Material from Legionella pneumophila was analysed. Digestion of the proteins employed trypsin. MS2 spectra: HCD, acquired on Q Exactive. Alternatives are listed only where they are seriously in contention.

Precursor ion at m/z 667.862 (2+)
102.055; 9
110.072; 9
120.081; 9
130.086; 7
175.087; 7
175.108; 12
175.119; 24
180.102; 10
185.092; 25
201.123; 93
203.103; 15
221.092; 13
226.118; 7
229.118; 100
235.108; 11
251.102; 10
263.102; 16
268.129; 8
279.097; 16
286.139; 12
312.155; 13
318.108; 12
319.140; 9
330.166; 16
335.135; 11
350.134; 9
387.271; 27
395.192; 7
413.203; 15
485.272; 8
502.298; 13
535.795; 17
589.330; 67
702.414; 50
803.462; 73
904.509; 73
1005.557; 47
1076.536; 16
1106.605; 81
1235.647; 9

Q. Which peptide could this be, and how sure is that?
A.
  VETTTTISDLVR, 99%

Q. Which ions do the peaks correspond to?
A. b2 (229.118) | a2 (201.123) | y10 (1106.605) | y8 (904.509) | y7 (803.462) | y5 (589.330) | y6 (702.414) | y9 (1005.557) | y3 (387.271) | int TT-H2O (185.092) | y1 (175.119) | b3 (330.166) | int TT (203.103) | b4-H2O (413.203) | b3-H2O (312.155) | y4 (502.298) | int TT-CO (175.108) | imm(E) (102.055) | y11 (1235.647) | y4-NH3 (485.272)